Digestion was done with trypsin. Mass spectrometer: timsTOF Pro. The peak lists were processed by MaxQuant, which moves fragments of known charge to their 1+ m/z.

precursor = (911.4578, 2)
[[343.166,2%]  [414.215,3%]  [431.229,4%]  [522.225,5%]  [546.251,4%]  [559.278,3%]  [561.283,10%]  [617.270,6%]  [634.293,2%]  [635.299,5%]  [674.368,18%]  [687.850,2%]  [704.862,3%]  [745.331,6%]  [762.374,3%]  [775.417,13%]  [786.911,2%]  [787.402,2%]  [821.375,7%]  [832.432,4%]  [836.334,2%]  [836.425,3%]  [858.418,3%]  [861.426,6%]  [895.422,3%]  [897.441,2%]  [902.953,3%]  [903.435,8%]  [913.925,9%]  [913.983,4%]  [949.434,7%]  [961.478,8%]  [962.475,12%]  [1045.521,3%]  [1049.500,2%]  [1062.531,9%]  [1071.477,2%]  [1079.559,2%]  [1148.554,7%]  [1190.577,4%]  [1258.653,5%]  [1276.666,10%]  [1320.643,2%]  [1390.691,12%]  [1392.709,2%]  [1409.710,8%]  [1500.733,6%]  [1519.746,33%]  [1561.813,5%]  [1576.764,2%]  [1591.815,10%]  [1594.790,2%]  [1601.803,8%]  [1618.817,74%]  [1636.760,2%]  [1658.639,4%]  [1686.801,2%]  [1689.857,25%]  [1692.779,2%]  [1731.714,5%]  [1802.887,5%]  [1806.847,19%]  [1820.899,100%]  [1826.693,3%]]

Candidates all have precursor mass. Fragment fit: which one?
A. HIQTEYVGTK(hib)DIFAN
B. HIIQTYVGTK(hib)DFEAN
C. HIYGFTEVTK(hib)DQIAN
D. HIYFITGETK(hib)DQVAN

Answer: D
Series b and y, matched ions: 2 for A, 2 for B, 4 for C and 16 for D.

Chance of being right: 90%
Fragment ions: b13 1618.817; b12 1519.746; b14 1689.857; b5 674.368; b6 775.417; y12-H2O 1390.691; b4 561.283; b10 1276.666; b9 1062.531; b13-NH3 1601.803; b8 961.478; y10 1148.554; y7 861.426; b10-H2O 1258.653; y4 431.229; y5 546.251; b7 832.432; y12²⁺ 704.862; b14-H2O²⁺ 836.425; b3 414.215; parent-NH3²⁺ 902.953; internal TK(hib)DQ 559.278